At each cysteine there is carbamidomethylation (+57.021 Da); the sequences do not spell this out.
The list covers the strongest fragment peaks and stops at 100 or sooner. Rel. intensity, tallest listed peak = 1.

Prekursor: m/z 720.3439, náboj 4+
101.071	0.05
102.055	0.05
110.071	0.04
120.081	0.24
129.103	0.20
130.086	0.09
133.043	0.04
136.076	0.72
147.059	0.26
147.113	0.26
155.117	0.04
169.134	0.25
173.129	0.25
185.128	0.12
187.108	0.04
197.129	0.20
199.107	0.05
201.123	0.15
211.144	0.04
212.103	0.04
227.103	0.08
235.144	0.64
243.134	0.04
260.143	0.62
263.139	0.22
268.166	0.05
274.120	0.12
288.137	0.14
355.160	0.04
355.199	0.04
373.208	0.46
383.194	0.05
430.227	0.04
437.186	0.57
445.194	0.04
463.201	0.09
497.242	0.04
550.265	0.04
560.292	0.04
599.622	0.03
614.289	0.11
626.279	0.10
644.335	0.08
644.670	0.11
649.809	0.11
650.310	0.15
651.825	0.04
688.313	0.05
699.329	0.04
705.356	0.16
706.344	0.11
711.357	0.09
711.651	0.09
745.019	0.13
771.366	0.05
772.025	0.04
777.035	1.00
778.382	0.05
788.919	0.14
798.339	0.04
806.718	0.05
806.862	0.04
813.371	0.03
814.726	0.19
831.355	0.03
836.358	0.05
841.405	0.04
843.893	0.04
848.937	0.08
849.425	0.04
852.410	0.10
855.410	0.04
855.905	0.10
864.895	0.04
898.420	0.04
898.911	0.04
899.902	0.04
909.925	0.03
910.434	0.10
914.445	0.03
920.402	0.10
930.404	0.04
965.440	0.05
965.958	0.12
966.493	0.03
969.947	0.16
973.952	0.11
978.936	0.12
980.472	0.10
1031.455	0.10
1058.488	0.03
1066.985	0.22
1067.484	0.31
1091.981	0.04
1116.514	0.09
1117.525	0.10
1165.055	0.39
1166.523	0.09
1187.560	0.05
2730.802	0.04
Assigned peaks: 147.113 y1 | 373.208 y3 | 187.108 y3++ | 651.825 y11++ | 852.410 y14++ | 909.925 y15++ | 973.952 y16++ | 1031.455 y17++ | 1066.985 y18++ | 711.651 y18+++ | 1116.514 y19++ | 1165.055 y20++ | 777.035 y20+++ | 814.726 y21+++ | 437.186 b3 | 550.265 b4 | 129.103 y1-H2O | 130.086 y1-NH3 | 355.199 y3-H2O | 843.893 y14-NH3++ | 965.440 y16-NH3++ | 1058.488 y18-NH3++ | 288.137 b2-H2O | 914.445 b8-H2O | 268.166 internal PVA | 383.194 internal PVAD | 626.279 internal PVADQD | 101.071 imm Q | 102.055 imm E | 110.071 imm H | 133.043 imm C(cam) | 136.076 imm Y | 1067.484 y18++ isotope
First choice: [Carbamyl]-YVMLPVADQDQCIRHYEGSTVPEK
Est. probability: 90%
Calculated monoisotopic mass: 2877.3426 Da
Matched intensity: 46%
Order taken from the database: Y1-M3, Q11-I13, R14-V21, P22-E23

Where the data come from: Sampled organism(s): Homo sapiens. Sample conditions: material: colorectal tissue, microdissected cells (FFPE); clinical group: cancer. The proteins had been digested by trypsin. The fragmentation method was HCD.